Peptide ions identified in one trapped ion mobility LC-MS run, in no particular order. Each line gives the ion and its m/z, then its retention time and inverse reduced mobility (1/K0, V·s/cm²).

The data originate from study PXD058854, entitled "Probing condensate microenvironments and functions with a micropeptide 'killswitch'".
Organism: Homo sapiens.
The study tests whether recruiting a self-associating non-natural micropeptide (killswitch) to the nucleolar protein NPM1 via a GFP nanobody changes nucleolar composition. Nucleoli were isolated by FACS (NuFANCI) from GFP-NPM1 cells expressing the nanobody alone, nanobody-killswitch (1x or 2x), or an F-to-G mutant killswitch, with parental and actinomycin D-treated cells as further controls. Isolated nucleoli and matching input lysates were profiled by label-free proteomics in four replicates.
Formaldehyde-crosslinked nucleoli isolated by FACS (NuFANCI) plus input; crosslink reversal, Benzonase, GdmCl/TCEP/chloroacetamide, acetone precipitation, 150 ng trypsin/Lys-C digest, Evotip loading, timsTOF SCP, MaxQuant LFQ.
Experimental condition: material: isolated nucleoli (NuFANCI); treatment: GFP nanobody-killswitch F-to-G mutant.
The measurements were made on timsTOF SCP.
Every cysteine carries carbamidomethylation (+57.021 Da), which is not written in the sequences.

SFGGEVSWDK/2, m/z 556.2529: 28.8 min, 1/K0 0.844
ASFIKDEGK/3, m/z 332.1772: 14.1 min, 1/K0 0.682
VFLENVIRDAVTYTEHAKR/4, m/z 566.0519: 50.4 min, 1/K0 0.810
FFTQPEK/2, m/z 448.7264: 19.8 min, 1/K0 0.786
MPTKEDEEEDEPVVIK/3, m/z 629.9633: 24.3 min, 1/K0 0.908
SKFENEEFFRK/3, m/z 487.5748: 22.6 min, 1/K0 0.756
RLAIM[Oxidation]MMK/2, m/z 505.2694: 26.4 min, 1/K0 0.851
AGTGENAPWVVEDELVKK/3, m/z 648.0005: 38.7 min, 1/K0 0.897
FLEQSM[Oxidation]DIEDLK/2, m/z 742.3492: 33.6 min, 1/K0 1.016
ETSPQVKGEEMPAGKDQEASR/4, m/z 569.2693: 14.4 min, 1/K0 0.851
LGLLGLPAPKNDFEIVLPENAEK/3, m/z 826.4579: 55.2 min, 1/K0 0.968
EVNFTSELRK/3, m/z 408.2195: 25.7 min, 1/K0 0.688
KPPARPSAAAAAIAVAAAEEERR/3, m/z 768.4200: 32.1 min, 1/K0 1.088
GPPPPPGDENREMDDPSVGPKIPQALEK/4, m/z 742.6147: 32.2 min, 1/K0 0.989
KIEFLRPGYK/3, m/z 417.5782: 24.5 min, 1/K0 0.739
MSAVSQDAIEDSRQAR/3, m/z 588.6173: 19.4 min, 1/K0 0.846
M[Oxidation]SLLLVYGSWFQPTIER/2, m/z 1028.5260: 59.9 min, 1/K0 1.206
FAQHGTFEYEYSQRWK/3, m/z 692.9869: 28.4 min, 1/K0 0.939